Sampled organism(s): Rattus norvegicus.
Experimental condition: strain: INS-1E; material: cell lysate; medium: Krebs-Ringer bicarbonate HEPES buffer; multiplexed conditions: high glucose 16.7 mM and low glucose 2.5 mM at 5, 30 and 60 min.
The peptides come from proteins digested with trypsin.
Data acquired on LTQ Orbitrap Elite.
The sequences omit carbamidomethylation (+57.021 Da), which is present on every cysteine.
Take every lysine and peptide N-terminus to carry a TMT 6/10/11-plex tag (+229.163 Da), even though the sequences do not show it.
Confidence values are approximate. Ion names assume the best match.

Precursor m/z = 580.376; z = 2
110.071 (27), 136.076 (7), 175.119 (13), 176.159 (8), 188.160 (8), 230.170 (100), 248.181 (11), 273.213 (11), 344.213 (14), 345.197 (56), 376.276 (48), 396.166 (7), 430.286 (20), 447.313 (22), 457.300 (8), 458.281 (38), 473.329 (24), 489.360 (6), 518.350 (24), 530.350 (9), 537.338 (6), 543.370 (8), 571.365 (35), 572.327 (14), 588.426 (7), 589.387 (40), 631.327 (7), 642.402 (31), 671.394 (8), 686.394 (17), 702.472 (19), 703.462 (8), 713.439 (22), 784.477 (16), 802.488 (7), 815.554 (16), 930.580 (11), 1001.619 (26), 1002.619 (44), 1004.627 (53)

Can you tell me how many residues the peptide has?
Residues: 7.

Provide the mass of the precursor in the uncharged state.
The calculation (m/z − 1.00728) × 2 returns 1158.737 Da.

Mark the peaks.
376.276: y1 +K, 447.313: y2 +A, 518.350: y3 +A, 589.387: y4 +A, 702.472: y5 +I, 815.554: y6 +I, 345.197: b1 +D, 458.281: b2 +I, 571.365: b3 +I, 642.402: b4 +A, 713.439: b5 +A, 784.477: b6 +A, 430.286: a2, 543.370: a3, 230.170: cleaved tag

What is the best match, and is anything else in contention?
#1 DIIAAAK (confidence 0.98)

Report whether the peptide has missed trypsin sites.
None.

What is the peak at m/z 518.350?
m/z 518.350: y3, the last 3 residues (AAK), charge 1+.

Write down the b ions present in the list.
b1, b2, b3, b4, b5 and b6.

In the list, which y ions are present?
y1, y2, y3, y4, y5 and y6.